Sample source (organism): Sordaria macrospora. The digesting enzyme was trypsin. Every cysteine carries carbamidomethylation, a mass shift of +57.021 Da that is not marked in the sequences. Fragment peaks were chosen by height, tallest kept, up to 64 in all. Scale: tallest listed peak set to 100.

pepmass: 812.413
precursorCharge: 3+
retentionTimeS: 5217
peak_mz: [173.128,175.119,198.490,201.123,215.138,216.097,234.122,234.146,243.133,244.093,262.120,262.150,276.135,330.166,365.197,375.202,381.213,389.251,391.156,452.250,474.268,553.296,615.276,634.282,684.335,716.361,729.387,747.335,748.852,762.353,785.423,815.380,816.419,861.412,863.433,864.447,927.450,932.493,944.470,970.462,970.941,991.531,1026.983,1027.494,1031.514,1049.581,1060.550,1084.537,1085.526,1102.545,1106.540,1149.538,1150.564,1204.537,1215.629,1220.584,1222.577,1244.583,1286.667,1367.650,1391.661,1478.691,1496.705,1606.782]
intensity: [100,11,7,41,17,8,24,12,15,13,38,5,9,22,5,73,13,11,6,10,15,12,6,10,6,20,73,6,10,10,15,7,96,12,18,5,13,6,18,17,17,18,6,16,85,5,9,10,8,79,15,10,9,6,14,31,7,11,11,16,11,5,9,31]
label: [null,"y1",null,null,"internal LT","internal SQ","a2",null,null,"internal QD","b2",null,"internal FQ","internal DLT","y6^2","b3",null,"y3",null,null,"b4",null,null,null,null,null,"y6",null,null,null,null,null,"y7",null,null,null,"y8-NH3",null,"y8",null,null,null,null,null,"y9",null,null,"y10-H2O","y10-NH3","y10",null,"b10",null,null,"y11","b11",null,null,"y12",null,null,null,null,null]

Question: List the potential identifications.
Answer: {"NFLVFQGDVEAIASQSPQDLTR": "almost certain"}